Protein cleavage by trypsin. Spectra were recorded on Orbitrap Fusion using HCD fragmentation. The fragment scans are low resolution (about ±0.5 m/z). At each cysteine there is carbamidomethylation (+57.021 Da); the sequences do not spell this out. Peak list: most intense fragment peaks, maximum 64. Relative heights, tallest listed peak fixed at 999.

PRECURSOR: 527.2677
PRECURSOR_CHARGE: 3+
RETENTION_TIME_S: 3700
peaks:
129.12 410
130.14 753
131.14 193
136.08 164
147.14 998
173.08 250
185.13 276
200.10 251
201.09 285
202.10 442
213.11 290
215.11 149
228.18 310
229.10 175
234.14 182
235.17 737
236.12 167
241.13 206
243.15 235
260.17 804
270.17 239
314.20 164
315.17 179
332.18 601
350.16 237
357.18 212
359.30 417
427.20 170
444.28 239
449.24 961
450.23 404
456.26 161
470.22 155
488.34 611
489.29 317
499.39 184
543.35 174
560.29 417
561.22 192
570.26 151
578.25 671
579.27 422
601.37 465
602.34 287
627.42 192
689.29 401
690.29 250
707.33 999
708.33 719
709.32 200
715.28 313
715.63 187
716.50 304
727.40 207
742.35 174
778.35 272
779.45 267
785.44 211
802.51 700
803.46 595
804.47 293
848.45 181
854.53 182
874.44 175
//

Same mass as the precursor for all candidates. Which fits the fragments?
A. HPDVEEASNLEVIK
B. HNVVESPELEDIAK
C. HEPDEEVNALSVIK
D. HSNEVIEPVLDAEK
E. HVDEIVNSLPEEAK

A, HPDVEEASNLEVIK. Matches (b and y ions) = 14 for A, 3 for B, 4 for C, 3 for D and 3 for E.

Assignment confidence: confident
Fragment matches: y(1)-H2O at 129.12, y(1) at 147.14, b(2) at 235.17, y(2)-NH3 at 243.15, y(2) at 260.17, b(3)-H2O at 332.18, b(3) at 350.16, y(3) at 359.30, b(4) at 449.24, b(4)+i at 450.23, y(4) at 488.34, b(5)-H2O at 560.29, b(5)-H2O+i at 561.22, b(5) at 578.25, y(5) at 601.37, b(6)-H2O at 689.29, b(6) at 707.33, b(7) at 778.35, y(7)-NH3 at 785.44, y(7) at 802.51